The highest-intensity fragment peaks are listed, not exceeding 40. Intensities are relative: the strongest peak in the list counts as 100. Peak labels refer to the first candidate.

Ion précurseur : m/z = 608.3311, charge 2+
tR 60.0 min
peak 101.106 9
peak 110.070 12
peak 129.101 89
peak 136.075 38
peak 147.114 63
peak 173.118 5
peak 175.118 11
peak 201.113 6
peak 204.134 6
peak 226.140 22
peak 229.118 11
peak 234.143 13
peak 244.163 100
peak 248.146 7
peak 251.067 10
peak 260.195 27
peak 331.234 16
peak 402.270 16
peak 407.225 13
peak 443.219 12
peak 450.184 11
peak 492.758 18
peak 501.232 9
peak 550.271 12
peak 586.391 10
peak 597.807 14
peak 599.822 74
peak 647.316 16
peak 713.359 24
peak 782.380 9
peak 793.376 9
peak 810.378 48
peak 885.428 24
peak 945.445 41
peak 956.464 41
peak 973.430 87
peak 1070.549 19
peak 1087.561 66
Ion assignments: 147.11: y1 +K; 260.20: y2 +L; 331.23: y3 +A; 402.27: y4 +A; 586.39: y6 +AL; 1087.56: y10; 501.23: b4; 885.43: b8; 443.22: b8²⁺; 956.46: b9 +A; 129.10: y1-H2O; 1070.55: y10-NH3; 101.11: a1; 599.82: precursor-NH3²⁺
Interpretation: KNEEEALAALK (0.99)
Mods: none
Elemental formula: C52H90N14O19
Monoisotopic mass: 1214.6507 Da
Explained intensity: 47%
Bond coverage: 7 of 10
Protein: Fatty-acid and retinol-binding protein 1 (HPBE_LOCUS23575, A0A183GLK6)
Residues: 64-74
Organism: Heligmosomoides polygyrus
Observed mass: 1214.648 Da
Cleavage: one end was not made by the enzyme
Order taken from the database: N2-E4, A6-L7

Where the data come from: Material from Heligmosomoides polygyrus bakeri was analysed. Sample conditions: material: excretory-secretory products; time: L4 stage (6 days post infection). The sample was digested using trypsin. Analysis was carried out on LTQ Orbitrap Elite.